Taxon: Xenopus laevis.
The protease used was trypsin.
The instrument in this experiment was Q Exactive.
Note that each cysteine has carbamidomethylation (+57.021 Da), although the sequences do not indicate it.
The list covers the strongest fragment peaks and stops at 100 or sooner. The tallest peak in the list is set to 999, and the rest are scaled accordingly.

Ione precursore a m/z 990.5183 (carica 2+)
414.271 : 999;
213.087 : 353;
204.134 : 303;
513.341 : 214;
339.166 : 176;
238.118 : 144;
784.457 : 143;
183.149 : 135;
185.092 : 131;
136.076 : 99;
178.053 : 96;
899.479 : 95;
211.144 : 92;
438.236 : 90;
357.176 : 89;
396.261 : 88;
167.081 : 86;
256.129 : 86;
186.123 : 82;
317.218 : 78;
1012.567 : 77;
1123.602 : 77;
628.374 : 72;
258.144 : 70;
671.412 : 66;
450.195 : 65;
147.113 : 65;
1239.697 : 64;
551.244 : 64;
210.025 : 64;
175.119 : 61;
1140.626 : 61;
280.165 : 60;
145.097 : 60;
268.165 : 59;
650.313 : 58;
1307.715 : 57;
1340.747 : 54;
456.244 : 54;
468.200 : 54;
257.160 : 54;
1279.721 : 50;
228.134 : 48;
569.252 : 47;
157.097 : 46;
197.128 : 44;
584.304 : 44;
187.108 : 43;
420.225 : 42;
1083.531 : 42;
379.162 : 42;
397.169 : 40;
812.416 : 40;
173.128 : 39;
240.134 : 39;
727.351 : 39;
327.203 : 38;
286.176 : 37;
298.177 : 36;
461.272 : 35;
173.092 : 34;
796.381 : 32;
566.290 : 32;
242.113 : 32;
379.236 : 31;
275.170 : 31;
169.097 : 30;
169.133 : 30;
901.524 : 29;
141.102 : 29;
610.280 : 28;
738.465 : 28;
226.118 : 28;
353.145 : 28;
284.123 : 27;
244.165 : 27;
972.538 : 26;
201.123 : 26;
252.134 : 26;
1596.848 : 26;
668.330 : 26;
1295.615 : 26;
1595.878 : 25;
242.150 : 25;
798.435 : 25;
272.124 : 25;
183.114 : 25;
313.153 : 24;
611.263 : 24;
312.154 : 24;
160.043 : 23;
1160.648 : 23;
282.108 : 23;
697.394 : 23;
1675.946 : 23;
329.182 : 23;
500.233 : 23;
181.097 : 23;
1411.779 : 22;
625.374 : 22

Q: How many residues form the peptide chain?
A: A total of 20 residues.

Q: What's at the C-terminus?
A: It is lysine (K).

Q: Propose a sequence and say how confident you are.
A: TAPDPSATVQLDGVDVPLGK 0.99

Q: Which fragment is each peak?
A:
y4+ 414.27
y2+ 204.13
y5+ 513.34
internal-PSA-H2O 238.12
y8+ 784.46
y9+ 899.48
internal-QLD 357.18
y4-H2O+ 396.26
internal-PSA 256.13
y2-H2O+ 186.12
y3+ 317.22
y10+ 1012.57
y11-NH3+ 1123.60
y1+ 147.11
y12+ 1239.70
b6-H2O+ 551.24
y11+ 1140.63
a2+ 145.10
internal-PLG 268.17
y13+ 1340.75
internal-VQLD 456.24
b6+ 569.25
internal-PSATVQ 584.30
y2-NH3+ 187.11
internal-PDPS 397.17
b2+ 173.09
internal-APD 284.12
b3-H2O+ 252.13
a3+ 242.15
y16++ 798.44
internal-DGV 272.12
internal-DVP 312.15
y14-H2O++ 697.39
internal-TVQ 329.18
y14+ 1411.78

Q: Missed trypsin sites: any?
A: No site was missed.

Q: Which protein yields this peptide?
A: Poly [ADP-ribose] polymerase 1 (parp1, P31669), residues 937 to 956; number of other genes with the same peptide: 1.

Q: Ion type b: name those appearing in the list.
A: b2 and b6.

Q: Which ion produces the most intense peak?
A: The annotation at m/z 414.271 is y4+, which stands for the last 4 residues (PLGK), charge 1+.